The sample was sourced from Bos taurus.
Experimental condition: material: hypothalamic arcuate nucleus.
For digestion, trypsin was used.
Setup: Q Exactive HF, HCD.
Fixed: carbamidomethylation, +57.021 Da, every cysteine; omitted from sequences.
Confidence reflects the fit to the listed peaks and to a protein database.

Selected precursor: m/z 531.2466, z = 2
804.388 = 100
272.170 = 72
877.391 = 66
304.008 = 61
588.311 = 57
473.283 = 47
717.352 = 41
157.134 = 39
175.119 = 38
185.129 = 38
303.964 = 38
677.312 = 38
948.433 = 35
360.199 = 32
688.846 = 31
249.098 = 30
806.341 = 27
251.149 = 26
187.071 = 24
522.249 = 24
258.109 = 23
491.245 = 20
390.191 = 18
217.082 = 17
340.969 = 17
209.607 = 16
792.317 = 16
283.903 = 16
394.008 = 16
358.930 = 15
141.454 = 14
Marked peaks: y(1) (175.12); y(3) (360.20); y(4) (473.28); y(5) (588.31); y(6) (717.35); y(7) (804.39); b(3) (258.11)
Possible sequences:
1) AGESEDLANR [0.99]
PTMs: none | Calculated monoisotopic mass: 1060.4785 Da | Error: +0.1 ppm | Matched intensity: 32% | Backbone bonds with an ion: 6 of 9 | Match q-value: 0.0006 | Protein: Golgin A2 (GOLGA2, A0A3Q1LTM9) | Organism: Bos taurus | Measured neutral mass: 1060.479 Da | Order not shown by the fragments: A1-E3, A8-N9
Likely interfering peptide: LAAEDATNEK [z=2] - b(2) (185.13); y(4) (491.25); y(6) (677.31); y(8) (877.39); y(9) (948.43)